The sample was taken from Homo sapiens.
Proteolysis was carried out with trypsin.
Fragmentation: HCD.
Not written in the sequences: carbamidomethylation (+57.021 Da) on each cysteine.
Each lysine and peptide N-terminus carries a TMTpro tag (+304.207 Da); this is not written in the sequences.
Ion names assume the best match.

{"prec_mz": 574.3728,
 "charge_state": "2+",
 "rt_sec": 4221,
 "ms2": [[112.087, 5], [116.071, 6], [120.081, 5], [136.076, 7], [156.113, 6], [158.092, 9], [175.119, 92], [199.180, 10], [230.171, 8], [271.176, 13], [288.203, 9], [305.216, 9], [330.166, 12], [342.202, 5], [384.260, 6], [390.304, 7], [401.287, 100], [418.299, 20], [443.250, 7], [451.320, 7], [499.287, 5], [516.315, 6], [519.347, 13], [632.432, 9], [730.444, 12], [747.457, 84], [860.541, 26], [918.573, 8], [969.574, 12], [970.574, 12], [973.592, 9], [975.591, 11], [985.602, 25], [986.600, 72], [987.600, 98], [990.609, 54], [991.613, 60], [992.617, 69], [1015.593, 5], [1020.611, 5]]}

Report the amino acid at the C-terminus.
R, that is, arginine.

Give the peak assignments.
175.119 y1 +R, 288.203 y2 +I, 401.287 y3 +L, 516.315 y4 +D, 730.444 y6 +TL, 418.299 b1 +I, 519.347 b2 +T, 632.432 b3 +L, 747.457 b4 +D, 860.541 b5 +L, 158.092 y1-NH3, 271.176 y2-NH3, 384.260 y3-NH3, 499.287 y4-NH3, 390.304 a1, 330.166 internal TLD, 342.202 internal LDL, 443.250 internal TLDL, 112.087 imm. R-NH3, 305.216 tag ion

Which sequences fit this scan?
#1 ITLDLIR | 99%

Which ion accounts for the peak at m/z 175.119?
What appears at m/z 175.119 is y1, namely the last residue (R), charge 1+.

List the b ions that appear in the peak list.
b1, b2, b3, b4 and b5.

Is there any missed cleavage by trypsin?
No.